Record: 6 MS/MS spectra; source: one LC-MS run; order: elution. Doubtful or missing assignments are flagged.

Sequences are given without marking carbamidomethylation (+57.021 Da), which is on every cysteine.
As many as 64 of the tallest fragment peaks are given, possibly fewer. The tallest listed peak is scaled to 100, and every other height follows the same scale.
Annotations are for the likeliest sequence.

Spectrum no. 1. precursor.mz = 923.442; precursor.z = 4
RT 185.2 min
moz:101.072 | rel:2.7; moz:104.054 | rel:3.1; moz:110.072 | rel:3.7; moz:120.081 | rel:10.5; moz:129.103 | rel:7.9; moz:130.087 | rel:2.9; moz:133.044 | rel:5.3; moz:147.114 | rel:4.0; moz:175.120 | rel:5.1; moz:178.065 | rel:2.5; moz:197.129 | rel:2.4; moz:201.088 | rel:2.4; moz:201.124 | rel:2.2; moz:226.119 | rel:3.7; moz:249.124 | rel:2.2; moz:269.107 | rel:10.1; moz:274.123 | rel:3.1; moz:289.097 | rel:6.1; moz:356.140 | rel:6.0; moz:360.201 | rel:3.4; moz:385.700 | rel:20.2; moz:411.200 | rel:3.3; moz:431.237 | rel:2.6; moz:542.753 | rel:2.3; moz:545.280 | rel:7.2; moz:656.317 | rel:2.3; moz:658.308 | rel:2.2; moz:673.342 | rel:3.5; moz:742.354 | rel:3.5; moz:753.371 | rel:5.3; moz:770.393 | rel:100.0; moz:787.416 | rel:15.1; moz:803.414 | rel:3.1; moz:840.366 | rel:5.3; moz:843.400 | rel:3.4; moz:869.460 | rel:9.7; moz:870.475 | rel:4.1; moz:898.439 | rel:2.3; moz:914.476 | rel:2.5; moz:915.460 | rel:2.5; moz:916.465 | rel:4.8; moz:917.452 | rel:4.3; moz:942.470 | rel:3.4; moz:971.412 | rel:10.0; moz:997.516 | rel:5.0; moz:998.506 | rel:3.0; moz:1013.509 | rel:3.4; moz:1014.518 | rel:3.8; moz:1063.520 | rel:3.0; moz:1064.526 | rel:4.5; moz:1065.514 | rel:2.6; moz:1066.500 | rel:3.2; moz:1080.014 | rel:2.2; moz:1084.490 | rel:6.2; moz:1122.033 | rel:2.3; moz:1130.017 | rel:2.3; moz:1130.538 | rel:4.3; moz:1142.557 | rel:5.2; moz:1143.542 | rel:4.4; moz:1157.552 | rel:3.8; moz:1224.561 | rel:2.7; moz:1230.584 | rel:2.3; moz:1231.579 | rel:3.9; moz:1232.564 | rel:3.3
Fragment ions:
y1 +R 175.120
y3 +AN 360.201
y4 +A 431.237
y5 +N 545.280
y6 +Q 673.342
y7 +P 770.393
y7++ 385.700
y8 +V 869.460
y9 +Q 997.516
y10 +C 1157.552
y16++ 915.460
b2 +MH 269.107
b3 +S 356.140
b8 840.366
b9 +M 971.412
b10 +L 1084.490
b10++ 542.753
b11 +F 1231.579
b20++ 1080.014
b21++ +T 1130.538
y6-NH3 656.317
y7-NH3 753.371
y17-NH3++ 942.470
y19-H2O++ 1063.520
b10-H2O 1066.500
b21-NH3++ 1122.033
prec+++ 1230.584
internal VP 197.129
internal EA 201.088
internal TV 201.124
internal PQ 226.119
internal FT 249.124
internal CL 274.123
internal CQ 289.097
internal PQNA 411.200
imm Q 101.072
imm M 104.054
imm H 110.072
imm F 120.081
imm C(cam) 133.044
Possible identities:
* MHSPQTSAMLFTVDNEAGKITCLCQVPQNAANR via the M+1 peak	likely
* MHSPQTSAMLFTVDN(deam)EAGKITCLCQVPQNAANR	unlikely
Either deamidation, or the instrument picked a heavier isotope.
Taxon: Homo sapiens
Measured neutral mass: 3689.739 Da (M+1 peak)

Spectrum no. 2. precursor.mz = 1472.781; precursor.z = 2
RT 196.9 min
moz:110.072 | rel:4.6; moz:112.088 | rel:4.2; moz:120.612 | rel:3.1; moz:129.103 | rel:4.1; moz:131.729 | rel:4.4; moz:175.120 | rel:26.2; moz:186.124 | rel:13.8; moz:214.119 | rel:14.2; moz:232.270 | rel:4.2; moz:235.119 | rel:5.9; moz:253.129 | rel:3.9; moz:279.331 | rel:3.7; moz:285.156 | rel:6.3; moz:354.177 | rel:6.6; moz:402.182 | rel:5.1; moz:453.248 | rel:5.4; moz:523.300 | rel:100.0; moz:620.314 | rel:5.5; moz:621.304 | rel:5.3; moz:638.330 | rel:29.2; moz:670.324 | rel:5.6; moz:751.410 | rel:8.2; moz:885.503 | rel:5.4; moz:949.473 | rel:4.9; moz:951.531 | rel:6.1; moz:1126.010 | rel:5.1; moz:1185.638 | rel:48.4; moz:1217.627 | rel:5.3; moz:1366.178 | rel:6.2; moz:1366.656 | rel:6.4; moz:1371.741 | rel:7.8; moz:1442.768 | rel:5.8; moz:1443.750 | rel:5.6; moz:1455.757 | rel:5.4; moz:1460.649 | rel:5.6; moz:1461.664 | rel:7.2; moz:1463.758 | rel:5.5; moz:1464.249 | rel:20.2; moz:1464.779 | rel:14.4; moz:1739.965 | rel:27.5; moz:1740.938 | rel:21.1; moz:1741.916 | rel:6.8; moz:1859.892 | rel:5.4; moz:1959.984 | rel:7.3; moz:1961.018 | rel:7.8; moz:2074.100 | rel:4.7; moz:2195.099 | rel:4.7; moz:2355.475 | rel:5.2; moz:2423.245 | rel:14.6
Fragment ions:
y1 +R 175.120
y4 +GYK 523.300
y5 +N(deam) 638.330
y6 +I 751.410
y8 +SI 951.531
y10 +PH 1185.638
y12 +SV 1371.741
y13 +A 1442.768
y16 +PTV 1739.965
b2 +NV 214.119
b3 +A 285.156
y5-NH3 621.304
b4-H2O 354.177
b5-H2O 453.248
b17-H2O 1741.916
a2 186.124
prec-H2O++ 1463.758
prec-NH3++ 1464.249
internal PH 235.119
internal CLQ 402.182
imm H 110.072
imm R-NH3 112.088
Possible identities:
* NVASVCLQIGYPTVASVPHSIIN(deam)GYKR	probable
Molecular formula: C131H210N36O39S
Monoisotopic mass: 2943.5277 Da
Taxon: Homo sapiens
Measured neutral mass: 2943.547 Da

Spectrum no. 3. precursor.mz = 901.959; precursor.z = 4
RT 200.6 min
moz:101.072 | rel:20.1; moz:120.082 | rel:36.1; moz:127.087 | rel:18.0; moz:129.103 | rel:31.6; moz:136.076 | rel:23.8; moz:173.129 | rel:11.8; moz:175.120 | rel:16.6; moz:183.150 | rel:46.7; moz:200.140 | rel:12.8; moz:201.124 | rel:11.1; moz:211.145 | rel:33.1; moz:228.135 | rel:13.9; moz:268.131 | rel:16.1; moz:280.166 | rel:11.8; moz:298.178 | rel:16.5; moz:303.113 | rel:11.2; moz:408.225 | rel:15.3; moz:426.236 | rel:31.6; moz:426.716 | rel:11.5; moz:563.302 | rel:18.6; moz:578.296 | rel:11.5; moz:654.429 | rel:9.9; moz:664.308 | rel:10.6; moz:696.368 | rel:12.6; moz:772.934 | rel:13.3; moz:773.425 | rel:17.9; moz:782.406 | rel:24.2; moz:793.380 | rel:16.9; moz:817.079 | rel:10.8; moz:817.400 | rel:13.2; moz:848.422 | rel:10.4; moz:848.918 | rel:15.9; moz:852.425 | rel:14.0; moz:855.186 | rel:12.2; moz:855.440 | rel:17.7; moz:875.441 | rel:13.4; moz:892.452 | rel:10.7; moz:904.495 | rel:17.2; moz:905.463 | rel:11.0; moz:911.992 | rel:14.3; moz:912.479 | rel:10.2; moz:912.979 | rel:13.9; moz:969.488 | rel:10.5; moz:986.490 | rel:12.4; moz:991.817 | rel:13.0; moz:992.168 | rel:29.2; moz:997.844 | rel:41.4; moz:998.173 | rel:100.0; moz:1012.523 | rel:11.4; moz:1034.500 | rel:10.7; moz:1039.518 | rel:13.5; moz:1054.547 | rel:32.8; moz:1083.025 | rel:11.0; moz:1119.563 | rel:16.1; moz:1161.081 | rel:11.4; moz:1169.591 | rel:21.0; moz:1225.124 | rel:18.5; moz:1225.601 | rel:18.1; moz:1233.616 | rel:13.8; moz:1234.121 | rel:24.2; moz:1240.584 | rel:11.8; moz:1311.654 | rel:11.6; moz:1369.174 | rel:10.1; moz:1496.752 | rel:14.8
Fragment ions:
y4 563.302
y7 +ILD 904.495
y12++ 772.934
y14++ +YD 911.992
y15++ +D 969.488
y17++ +GL 1054.547
y19++ +TE 1169.591
y20++ +Q 1233.616
y22++ +GV 1311.654
y26+++ 997.844
y1-H2O 129.103
y19-NH3++ 1161.081
y20-NH3++ 1225.124
b3-H2O 268.131
b9-NH3 852.425
internal PLS-H2O 280.166
internal PLS 298.178
internal PLSQ 426.236
imm Q 101.072
imm Y 136.076
y26+++ M+1 998.173
y20++ M+1 1234.121
Possible identities:
* STPLSQPSANGVQTEGLDYDRLKQDILDEMRK	probable
Molecular formula: C152H250N44O55S
Monoisotopic mass: 3603.7839 Da
Taxon: Homo sapiens
Measured neutral mass: 3603.807 Da

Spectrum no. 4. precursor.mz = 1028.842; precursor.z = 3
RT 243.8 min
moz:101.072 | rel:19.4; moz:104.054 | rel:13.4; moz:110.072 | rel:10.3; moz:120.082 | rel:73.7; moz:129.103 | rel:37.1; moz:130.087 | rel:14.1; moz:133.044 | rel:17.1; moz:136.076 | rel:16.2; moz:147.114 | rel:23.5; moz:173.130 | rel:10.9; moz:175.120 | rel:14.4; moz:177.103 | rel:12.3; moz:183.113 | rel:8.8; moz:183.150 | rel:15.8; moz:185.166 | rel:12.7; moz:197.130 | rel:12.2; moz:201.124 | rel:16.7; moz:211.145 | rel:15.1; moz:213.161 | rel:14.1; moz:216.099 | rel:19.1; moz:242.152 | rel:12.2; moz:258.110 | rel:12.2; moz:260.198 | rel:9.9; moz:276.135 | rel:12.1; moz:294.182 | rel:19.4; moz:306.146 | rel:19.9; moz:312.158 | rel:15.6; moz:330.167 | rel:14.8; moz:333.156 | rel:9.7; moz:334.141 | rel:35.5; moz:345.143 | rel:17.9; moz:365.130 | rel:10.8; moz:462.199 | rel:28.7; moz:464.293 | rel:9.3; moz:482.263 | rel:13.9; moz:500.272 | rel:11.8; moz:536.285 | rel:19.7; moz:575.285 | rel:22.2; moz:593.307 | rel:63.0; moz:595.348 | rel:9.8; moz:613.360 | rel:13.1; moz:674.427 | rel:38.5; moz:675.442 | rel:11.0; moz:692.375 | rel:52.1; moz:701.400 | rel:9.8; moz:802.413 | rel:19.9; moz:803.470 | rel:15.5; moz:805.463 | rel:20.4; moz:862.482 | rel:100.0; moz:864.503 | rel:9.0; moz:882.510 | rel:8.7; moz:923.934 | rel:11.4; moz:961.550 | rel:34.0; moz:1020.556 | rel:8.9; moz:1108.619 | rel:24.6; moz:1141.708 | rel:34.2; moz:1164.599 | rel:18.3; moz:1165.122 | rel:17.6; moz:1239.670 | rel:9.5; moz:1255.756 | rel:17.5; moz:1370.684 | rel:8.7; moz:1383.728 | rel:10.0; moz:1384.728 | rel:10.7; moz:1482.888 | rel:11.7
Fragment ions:
y1 +K 147.114
y2 +F 294.182
y4 +NQ 536.285
y5 +G 593.307
y6 +V 692.375
y7 +I 805.463
y8 +G 862.482
y9 +V 961.550
y10 +F 1108.619
y11 +M 1239.670
b2 +LS 201.124
b3 +E 330.167
b5 +LG 500.272
b6 +I 613.360
b13 1370.684
y1-H2O 129.103
y1-NH3 130.087
b2-H2O 183.113
b3-H2O 312.158
b5-H2O 482.263
b6-H2O 595.348
a2 173.130
internal IV-CO 185.166
internal IV 213.161
internal SQ 216.099
internal QE 258.110
internal QF 276.135
internal SQE 345.143
imm Q 101.072
imm M 104.054
imm F 120.082
Possible identities:
* LSELGITQADDNLMSQEMFVGIVGNQFK	confident
Molecular formula: C134H214N34O45S2
Monoisotopic mass: 3083.4944 Da
Taxon: Homo sapiens
Measured neutral mass: 3083.504 Da

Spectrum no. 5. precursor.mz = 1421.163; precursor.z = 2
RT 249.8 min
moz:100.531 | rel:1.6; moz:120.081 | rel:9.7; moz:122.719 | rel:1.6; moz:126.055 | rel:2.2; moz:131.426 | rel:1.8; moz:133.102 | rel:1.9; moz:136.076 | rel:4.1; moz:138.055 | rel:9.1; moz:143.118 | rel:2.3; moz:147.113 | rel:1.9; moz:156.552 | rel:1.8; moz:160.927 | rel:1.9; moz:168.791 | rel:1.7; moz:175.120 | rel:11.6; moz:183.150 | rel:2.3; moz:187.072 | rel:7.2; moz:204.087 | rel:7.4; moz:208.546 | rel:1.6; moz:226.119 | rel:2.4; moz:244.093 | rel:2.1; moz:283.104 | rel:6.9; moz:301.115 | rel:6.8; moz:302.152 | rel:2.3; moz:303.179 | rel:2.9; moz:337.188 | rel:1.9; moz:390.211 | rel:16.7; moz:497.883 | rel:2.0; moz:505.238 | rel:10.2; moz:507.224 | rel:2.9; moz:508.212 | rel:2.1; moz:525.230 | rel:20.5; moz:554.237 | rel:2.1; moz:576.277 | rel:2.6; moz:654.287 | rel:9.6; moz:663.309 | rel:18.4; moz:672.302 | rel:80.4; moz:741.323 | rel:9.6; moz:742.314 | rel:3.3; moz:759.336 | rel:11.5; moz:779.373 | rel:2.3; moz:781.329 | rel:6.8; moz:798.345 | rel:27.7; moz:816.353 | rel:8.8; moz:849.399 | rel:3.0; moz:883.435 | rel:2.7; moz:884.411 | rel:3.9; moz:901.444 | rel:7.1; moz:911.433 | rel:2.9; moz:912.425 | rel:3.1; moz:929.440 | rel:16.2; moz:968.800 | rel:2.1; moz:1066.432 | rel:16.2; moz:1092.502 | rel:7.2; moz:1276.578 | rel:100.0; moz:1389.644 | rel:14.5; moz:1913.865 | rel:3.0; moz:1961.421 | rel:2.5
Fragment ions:
y1 +R 175.120
y2 +Q 303.179
y3 +S 390.211
y4 +D 505.238
y5 +A 576.277
y6 +S 663.309
y7 +W 849.399
y9 +GC 1066.432
y11 +PL 1276.578
b5 525.230
b6 +F 672.302
b7 +S 759.336
b8 +G 816.353
b9 +I 929.440
b10 +Y 1092.502
b5-H2O 507.224
b5-NH3 508.212
b6-H2O 654.287
b7-H2O 741.323
b7-NH3 742.314
b8-H2O 798.345
b9-H2O 911.433
b9-NH3 912.425
a9 901.444
internal GE 187.072
internal EN 244.093
internal GEN-H2O 283.104
internal GEN 301.115
imm F 120.081
imm Y 136.076
Possible identities:
* (pyro)-QLGENFSGIYCSLLPLGCWSADSQR	confident
Molecular formula: C124H185N33O40S2
Monoisotopic mass: 2840.2898 Da
Taxon: Homo sapiens
Measured neutral mass: 2840.311 Da

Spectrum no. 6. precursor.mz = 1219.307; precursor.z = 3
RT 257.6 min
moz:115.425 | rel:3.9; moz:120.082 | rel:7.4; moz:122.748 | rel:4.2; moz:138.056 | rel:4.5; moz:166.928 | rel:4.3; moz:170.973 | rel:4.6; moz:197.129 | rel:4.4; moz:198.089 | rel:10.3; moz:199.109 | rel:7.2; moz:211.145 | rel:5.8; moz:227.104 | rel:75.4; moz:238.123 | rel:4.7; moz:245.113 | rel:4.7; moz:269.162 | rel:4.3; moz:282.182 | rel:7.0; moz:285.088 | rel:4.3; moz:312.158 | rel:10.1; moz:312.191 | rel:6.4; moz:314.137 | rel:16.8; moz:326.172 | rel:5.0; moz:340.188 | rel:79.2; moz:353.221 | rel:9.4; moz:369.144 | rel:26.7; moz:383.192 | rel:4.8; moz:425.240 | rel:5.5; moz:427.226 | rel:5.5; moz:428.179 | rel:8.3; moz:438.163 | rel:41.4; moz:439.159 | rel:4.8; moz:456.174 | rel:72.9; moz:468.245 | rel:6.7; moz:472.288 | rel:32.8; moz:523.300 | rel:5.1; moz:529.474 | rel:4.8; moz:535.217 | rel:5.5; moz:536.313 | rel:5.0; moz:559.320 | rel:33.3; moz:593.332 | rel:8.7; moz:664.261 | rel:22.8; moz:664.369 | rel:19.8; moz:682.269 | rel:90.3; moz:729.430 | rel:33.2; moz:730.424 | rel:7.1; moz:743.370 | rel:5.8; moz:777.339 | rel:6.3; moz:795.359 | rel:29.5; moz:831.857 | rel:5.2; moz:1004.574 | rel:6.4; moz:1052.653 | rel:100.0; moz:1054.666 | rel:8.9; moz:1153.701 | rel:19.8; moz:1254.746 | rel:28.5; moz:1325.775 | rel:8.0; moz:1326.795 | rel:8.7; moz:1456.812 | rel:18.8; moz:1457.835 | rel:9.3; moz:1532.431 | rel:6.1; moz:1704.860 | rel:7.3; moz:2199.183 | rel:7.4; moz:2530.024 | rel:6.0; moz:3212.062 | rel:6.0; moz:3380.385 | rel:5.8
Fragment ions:
y4 472.288
y5 +S 559.320
y7 +GL 729.430
y10 +PLL 1052.653
y11 +T 1153.701
y12 +T 1254.746
y13 +A 1325.775
y14 +M 1456.812
b3 +(pyro)-QEQ 369.144
b4 +S 456.174
b6 +PE 682.269
b7 +L 795.359
b4-H2O 438.163
b5-H2O 535.217
b6-H2O 664.261
b7-H2O 777.339
a4 428.179
internal PV 197.129
internal TP 199.109
internal LP 211.145
internal PE 227.104
internal PLA 282.182
internal PVD 312.158
internal TPL 312.191
internal SPE 314.137
internal DPL 326.172
internal PEL 340.188
internal PLAA 353.221
internal LPVD 425.240
internal PELPV 536.313
internal PVDPLA 593.332
Possible identities:
* (pyro)-QEQSPELPVDPLAAPSAMAAAAAMATTPLLGLSPLSR	probable
Molecular formula: C160H263N41O52S2
Monoisotopic mass: 3654.8637 Da
Taxon: Homo sapiens
Measured neutral mass: 3654.899 Da

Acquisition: This sample is of Homo sapiens origin. Experimental condition: material: cell line; strain: IOSE397. Proteolysis was carried out with trypsin. Note that fragmentation was by HCD.